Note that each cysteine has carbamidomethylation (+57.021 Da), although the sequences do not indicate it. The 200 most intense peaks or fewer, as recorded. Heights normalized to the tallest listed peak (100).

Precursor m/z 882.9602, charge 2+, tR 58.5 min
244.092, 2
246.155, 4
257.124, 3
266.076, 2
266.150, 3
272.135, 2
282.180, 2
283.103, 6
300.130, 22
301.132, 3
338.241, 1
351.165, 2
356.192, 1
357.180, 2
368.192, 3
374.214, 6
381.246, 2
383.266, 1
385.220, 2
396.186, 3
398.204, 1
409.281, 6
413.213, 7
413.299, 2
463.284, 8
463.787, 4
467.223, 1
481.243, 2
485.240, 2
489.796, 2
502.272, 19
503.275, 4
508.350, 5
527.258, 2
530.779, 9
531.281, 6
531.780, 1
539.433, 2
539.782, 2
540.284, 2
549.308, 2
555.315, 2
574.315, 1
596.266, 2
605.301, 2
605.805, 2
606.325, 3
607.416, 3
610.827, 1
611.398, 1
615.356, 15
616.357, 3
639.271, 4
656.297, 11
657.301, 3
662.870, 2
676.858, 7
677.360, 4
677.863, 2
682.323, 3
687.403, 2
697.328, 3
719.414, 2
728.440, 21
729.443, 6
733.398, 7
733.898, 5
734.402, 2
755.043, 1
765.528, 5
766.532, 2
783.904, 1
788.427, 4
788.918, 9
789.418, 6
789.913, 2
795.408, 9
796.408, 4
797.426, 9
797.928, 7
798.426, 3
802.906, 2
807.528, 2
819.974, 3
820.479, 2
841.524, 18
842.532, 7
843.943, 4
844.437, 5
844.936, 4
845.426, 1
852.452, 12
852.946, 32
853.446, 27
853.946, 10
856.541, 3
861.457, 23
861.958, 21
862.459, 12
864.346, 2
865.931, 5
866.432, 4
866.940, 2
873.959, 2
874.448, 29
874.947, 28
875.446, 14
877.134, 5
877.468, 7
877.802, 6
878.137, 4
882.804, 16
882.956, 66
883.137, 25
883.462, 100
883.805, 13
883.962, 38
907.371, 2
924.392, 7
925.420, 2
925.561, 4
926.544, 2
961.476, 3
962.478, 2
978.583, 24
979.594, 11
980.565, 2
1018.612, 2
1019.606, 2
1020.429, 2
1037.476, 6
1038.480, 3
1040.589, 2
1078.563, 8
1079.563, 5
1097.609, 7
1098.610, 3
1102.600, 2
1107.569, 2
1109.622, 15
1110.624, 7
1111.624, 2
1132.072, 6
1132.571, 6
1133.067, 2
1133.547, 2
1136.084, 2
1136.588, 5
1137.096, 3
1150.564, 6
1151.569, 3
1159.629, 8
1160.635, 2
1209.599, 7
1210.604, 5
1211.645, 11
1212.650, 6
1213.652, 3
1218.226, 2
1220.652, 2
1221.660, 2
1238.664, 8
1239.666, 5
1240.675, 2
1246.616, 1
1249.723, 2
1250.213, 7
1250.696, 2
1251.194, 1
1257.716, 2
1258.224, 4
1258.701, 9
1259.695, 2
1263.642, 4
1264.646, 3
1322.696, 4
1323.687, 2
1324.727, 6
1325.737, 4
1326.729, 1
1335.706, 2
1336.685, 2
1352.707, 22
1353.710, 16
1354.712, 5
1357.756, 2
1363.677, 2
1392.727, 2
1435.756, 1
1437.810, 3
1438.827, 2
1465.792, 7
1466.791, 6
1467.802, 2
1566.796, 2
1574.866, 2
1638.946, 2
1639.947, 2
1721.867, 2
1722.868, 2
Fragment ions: [(246.155, "y2"), (374.214, "y3"), (502.272, "y4"), (615.356, "y5"), (728.440, "y6"), (841.524, "y7"), (978.583, "y8"), (489.796, "y8++"), (1109.622, "y9"), (555.315, "y9++"), (1238.664, "y10"), (1352.707, "y11"), (676.858, "y11++"), (1465.792, "y12"), (733.398, "y12++"), (797.426, "y13++"), (300.130, "b2"), (413.213, "b3"), (527.258, "b4"), (656.297, "b5"), (924.392, "b7"), (1037.476, "b8"), (1150.564, "b9"), (1263.642, "b10"), (1220.652, "y10-H2O"), (610.827, "y10-H2O++"), (788.427, "y13-H2O++"), (788.918, "y13-NH3++"), (283.103, "b2-NH3"), (396.186, "b3-NH3"), (639.271, "b5-NH3"), (907.371, "b7-NH3"), (1133.547, "b9-NH3"), (1246.616, "b10-NH3"), (272.135, "a2"), (385.220, "a3"), (873.959, "precursor-H2O++"), (874.448, "precursor-NH3++"), (882.956, "precursor++"), (244.092, "internal NE"), (257.124, "internal QQ"), (356.192, "internal QIN"), (301.132, "b2 iso1"), (503.275, "y4 iso1"), (616.357, "y5 iso1"), (657.301, "b5 iso1"), (677.360, "y11++ iso1"), (677.863, "y11++ iso2"), (729.443, "y6 iso1"), (733.898, "y12++ iso1"), (734.402, "y12++ iso2"), (789.418, "y13-NH3++ iso1"), (789.913, "y13-NH3++ iso2"), (797.928, "y13++ iso1"), (798.426, "y13++ iso2"), (842.532, "y7 iso1"), (874.947, "precursor-NH3++ iso1"), (875.446, "precursor-NH3++ iso2"), (883.462, "precursor++ iso1"), (883.962, "precursor++ iso2"), (979.594, "y8 iso1"), (1038.480, "b8 iso1"), (1110.624, "y9 iso1"), (1111.624, "y9 iso2"), (1151.569, "b9 iso1"), (1221.660, "y10-H2O iso1"), (1239.666, "y10 iso1"), (1240.675, "y10 iso2"), (1264.646, "b10 iso1"), (1353.710, "y11 iso1"), (1354.712, "y11 iso2"), (1466.791, "y12 iso1"), (1467.802, "y12 iso2")]
Proposed peptide: [+43.0058]-QQINEMHLLIQQAR
Chance of being right: 99%
Molecular formula: C74H125N25O23S
Calculated mass: 1763.9101 Da
Mass error: -2.4 ppm
Cleavages seen: 12 of 13
Protein: Exosome complex component 10 (EXOSC10, Q01780)
Position in protein: 564-577
Protein's organism: Homo sapiens
Precursor neutral mass: 1763.906 Da

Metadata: The material is from Homo sapiens. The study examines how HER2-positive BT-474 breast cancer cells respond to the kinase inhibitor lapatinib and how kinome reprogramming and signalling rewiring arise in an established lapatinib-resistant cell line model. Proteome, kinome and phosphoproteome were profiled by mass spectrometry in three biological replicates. Sample conditions: strain: BT-474; material: cultured breast cancer cells; extract: full proteome, hydrophilic strong anion exchange fractionation; fraction: 5. The proteins were cleaved with trypsin. Fragmentation used: HCD.